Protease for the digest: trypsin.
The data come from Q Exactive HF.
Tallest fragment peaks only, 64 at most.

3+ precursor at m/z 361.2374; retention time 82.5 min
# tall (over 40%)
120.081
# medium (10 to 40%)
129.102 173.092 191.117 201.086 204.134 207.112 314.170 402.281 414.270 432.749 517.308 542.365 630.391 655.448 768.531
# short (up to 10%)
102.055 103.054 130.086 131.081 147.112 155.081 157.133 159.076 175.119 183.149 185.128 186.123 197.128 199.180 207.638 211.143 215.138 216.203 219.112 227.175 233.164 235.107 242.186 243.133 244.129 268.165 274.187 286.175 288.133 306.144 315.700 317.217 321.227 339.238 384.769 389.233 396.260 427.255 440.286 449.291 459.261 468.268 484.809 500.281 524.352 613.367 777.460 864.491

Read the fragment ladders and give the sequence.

The precursor at m/z 361.2374 with charge 3+ has a neutral mass of 1080.690 Da.

Reading the y ions from the C-terminus, with water plus a proton (19.018) as the start:
y1 147.112: +128.094 = K
y2 204.134: +57.022 = G
y3 317.217: +113.083 = L/I
y4 414.270: +97.053 = P
y5 542.365: +128.095 = K
y6 655.448: +113.083 = L/I
y7 768.531: +113.083 = L/I
From the last y ion to the intact peptide (MH+): 313.17 = a gap that this step does not resolve

Beginning at a proton (1.007), read the b ions from the N-terminus:
b2 185.128: +184.121 = possibly A + L/I
b3 314.170: +129.042 = E
b4 427.255: +113.085 = L/I

The steps fix {184.121}ELLKPLGK, where a mass stands for residues that they leave open. Read L as L or I.

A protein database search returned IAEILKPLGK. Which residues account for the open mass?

- IA: calculated 184.121, observed 184.121
The whole peptide comes to 1080.691 Da, against 1080.690 measured.

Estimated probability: 0.99
Fragment ions:
147.112  y1
204.134  y2
317.217  y3
414.270  y4
207.638  y4 2+
542.365  y5
655.448  y6
768.531  y7
384.769  y7 2+
449.291  y8 2+
484.809  y9 2+
185.128  b2
314.170  b3
427.255  b4
129.102  y1-H2O
130.086  y1-NH3
186.123  y2-H2O
396.260  y4-H2O
440.286  y8-H2O 2+
157.133  a2
286.175  a3
268.165  int(PLG)
339.238  int(LKP)
102.055  E immonium